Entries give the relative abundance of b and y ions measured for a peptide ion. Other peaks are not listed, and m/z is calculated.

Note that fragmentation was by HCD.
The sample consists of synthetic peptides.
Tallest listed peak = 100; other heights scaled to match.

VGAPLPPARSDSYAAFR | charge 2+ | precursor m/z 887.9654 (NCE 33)
157.097;10(b2) 175.119;68(y1) 228.134;18(b3) 322.187;6(y2) 325.187;28(b4)
438.271;18(b5) 627.325;6(y5) 669.333;42(y12(2+)) 714.357;100(y6) 774.402;28(y14(2+))
809.920;6(y15(2+)) 838.431;7(y16(2+)) 916.416;13(y8) 1061.574;88(b11) 1337.660;7(y12)
1453.743;15(b15)

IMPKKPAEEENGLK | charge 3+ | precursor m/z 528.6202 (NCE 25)
147.113;1(y1) 245.132;12(b2) 260.197;1(y2) 317.218;1(y3) 431.261;1(y4)
448.257;1(b8(2+)) 493.743;1(y9(2+)) 512.778;1(b9(2+)) 557.791;4(y10(2+)) 560.304;1(y5)
577.300;1(b10(2+)) 598.375;1(b5) 621.838;2(y11(2+)) 662.832;1(b12(2+)) 670.364;100(y12(2+))
689.346;1(y6) 719.374;1(b13(2+)) 735.885;5(y13(2+)) 818.389;1(y7) 889.426;1(y8)
986.479;6(y9) 1114.574;1(y10) 1242.669;1(y11)

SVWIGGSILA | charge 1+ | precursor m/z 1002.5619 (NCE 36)
187.108;30(b2) 203.139;7(y2) 373.187;100(b3) 486.271;14(b4) 543.293;7(b5)

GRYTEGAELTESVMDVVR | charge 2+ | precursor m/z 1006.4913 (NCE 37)
175.119;75(y1) 214.130;17(b2) 274.187;10(y2) 373.256;100(y3) 607.283;20(b5)
619.323;12(y5) 735.342;13(b7) 805.424;22(y7) 864.385;33(b8) 934.466;13(y8)
1035.514;28(y9) 1148.598;37(y10) 1207.559;19(b11) 1348.678;12(y12) 1405.699;37(y13)
1635.789;15(y15) 1639.727;57(b15)

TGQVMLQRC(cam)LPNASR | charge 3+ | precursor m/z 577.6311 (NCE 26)
159.076;15(b2) 175.119;3(y1) 262.151;1(y2) 272.646;7(y5(2+)) 287.135;33(b3)
333.188;1(y3) 386.203;9(b4) 447.231;2(y4) 457.747;1(b8(2+)) 487.253;8(y8(2+))
517.244;3(b5) 537.763;6(b9(2+)) 544.284;50(y5) 551.283;21(y9(2+)) 594.305;3(b10(2+))
607.825;40(y10(2+)) 630.328;1(b6) 657.368;2(y6) 673.345;98(y11(2+)) 722.879;100(y12(2+))
778.887;8(b14(2+)) 786.909;28(y13(2+)) 815.419;21(y14(2+)) 817.398;3(y7) 1074.518;2(b9)
1187.602;2(b10)

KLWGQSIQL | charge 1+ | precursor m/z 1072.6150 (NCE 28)
260.160;9(y2) 428.266;20(b3) 485.287;6(b4) 588.335;7(y5) 613.346;32(b5)
645.357;10(y6) 700.378;39(b6) 813.462;100(b7) 831.436;33(y7) 941.520;88(b8)
944.520;11(y8)

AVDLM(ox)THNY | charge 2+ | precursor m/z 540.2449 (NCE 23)
171.113;47(b2) 182.081;5(y1) 286.140;23(b3) 296.124;3(y2) 341.137;1(y5(2+))
397.679;2(y6(2+)) 399.224;5(b4) 433.183;6(y3) 449.708;3(b8(2+)) 455.192;12(y7(2+))
504.726;10(y8(2+)) 534.231;15(y4) 546.259;4(b5) 647.307;1(b6) 681.266;20(y5)
784.366;2(b7) 794.350;16(y6) 898.409;3(b8) 909.377;100(y7) 1008.445;2(y8)

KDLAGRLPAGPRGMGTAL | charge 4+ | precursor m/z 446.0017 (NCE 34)
132.102;100(y1) 203.139;15(y2) 244.129;7(b2) 321.190;3(b6(2+)) 357.213;3(b3)
377.732;2(b7(2+)) 426.259;1(b8(2+)) 428.250;6(b4) 430.586;3(b13(3+)) 474.266;4(b14(3+))
490.288;2(b10(2+)) 493.273;9(b15(3+)) 526.956;17(b16(3+)) 538.814;2(b11(2+)) 550.635;5(b17(3+))
551.635;2(y17(3+)) 616.865;2(b12(2+)) 641.373;2(b6) 645.375;1(b13(2+)) 712.893;7(y15(2+))
739.406;14(b15(2+)) 769.435;3(y16(2+)) 789.930;13(b16(2+))

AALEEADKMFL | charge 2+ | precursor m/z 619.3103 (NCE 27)
132.102;49(y1) 143.081;13(b2) 256.166;30(b3) 279.170;61(y2) 385.208;18(b4)
538.306;10(y4) 548.273;20(y9(2+)) 700.315;17(b7) 724.370;28(y6) 828.410;35(b8)
853.412;86(y7) 959.450;100(b9) 982.455;72(y8) 1095.539;24(y9) 1106.519;38(b10)

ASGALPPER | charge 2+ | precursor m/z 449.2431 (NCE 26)
159.076;7(b2) 175.119;3(y1) 216.098;8(b3) 249.637;8(y4(2+)) 287.135;18(b4)
304.162;1(y2) 306.179;2(y5(2+)) 370.208;1(y7(2+)) 400.219;8(b5) 401.214;5(y3)
413.725;1(y8(2+)) 498.267;100(y4) 611.351;19(y5) 682.388;4(y6) 739.410;20(y7)
826.442;2(y8)

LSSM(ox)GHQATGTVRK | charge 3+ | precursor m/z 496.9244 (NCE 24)
147.113;1(y1) 201.123;22(b2) 252.169;1(y4(2+)) 280.679;1(y5(2+)) 288.155;1(b3)
303.214;1(y2) 315.139;1(b6(2+)) 331.203;2(y6(2+)) 366.722;1(y7(2+)) 379.169;4(b7(2+))
402.282;1(y3) 414.687;5(b8(2+)) 430.751;4(y8(2+)) 435.191;1(b4) 465.211;3(b9(2+))
492.212;1(b5) 493.722;1(b10(2+)) 499.281;2(y9(2+)) 503.330;2(y4) 527.791;10(y10(2+))
544.245;1(b11(2+)) 560.352;9(y5) 601.309;9(y11(2+)) 629.271;3(b6) 644.825;100(y12(2+))
661.399;8(y6) 671.830;2(b13(2+)) 688.341;97(y13(2+)) 732.436;4(y7) 757.330;1(b7)
828.367;1(b8) 860.495;1(y8) 929.415;1(b9) 1054.575;1(y10)

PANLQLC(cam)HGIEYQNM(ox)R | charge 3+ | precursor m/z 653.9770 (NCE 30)
169.097;94(b2) 175.119;25(y1) 283.140;100(b3) 396.224;16(b4) 436.197;15(y3)
467.732;10(b8(2+)) 496.243;35(b9(2+)) 524.283;15(b5) 552.785;5(b10(2+)) 582.267;16(y9(2+))
617.306;13(b11(2+)) 662.282;8(y10(2+)) 718.824;13(y11(2+)) 727.319;22(y5) 797.397;10(b7)
839.395;13(y13(2+)) 856.362;23(y6) 896.417;29(y14(2+)) 931.935;24(y15(2+)) 969.446;12(y7)
1026.467;22(y8) 1163.526;8(y9)